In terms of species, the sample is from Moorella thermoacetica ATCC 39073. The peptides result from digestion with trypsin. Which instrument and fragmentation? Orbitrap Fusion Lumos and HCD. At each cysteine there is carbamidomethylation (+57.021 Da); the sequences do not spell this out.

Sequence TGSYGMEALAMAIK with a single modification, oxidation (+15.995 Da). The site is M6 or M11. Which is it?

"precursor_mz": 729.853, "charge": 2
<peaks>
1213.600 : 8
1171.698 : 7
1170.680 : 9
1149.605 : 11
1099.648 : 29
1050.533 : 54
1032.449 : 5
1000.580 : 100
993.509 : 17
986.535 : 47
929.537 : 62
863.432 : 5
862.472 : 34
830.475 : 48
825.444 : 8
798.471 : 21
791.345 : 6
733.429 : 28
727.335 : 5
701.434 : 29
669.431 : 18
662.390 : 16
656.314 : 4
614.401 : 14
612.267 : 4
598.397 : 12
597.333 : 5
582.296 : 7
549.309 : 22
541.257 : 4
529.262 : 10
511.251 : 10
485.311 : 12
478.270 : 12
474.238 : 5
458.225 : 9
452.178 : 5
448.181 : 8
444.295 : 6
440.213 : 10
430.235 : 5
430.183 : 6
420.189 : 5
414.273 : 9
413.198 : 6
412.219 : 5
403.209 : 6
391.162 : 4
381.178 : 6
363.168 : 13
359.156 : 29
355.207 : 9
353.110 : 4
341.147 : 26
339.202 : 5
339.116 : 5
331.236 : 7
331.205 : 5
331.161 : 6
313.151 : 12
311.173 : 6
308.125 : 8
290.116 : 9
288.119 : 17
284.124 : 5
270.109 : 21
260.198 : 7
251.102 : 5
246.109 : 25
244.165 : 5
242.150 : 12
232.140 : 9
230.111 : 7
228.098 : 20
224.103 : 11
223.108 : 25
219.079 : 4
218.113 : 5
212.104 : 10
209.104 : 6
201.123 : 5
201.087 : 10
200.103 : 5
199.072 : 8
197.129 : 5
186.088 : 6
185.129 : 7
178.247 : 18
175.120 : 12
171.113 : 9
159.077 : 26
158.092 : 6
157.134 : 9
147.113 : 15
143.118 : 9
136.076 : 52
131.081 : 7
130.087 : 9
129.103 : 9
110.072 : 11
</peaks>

The modification is located at M11, i.e. TGSYGMEALAM(ox)AIK. A fit to y5+ at 549.309, y7+ at 733.429 and y8+ at 862.472 is obtained with M11 and not with M6.

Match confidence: confident
Fragment annotation:
129.10 y1-H2O+
130.09 y1-NH3+
131.08 a2+
136.08 Imm-Y
147.11 y1+
159.08 b2+
218.11 a3+
228.10 b3-H2O+
246.11 b3+
260.20 y2+
290.12 internal-AM(ox)A
308.13 internal-GSY
331.24 y3+
391.16 b4-H2O+
414.27 y4-CH4SO+
448.18 b5-H2O+
478.27 y4+
485.31 y5-CH4SO+
549.31 y5+
598.40 y6-CH4SO+
662.39 y6+
669.43 y7-CH4SO+
733.43 y7+
798.47 y8-CH4SO+
862.47 y8+
986.54 y10-CH4SO+
993.51 y9+
1050.53 y10+
1149.61 y11-CH4SO+
1213.60 y11+
Probable co-eluting peptide: ESAAVAVESGLIVGR (2+), giving y1+ 175.12, y2+ 232.14, b3+ 288.12, b4+ 359.16, y4+ 444.30, b5+ 458.23, b6+ 529.26, y6+ 614.40, y7+ 701.43, y8+ 830.48, y9+ 929.54, y10+ 1000.58, y11+ 1099.65, y12+ 1170.68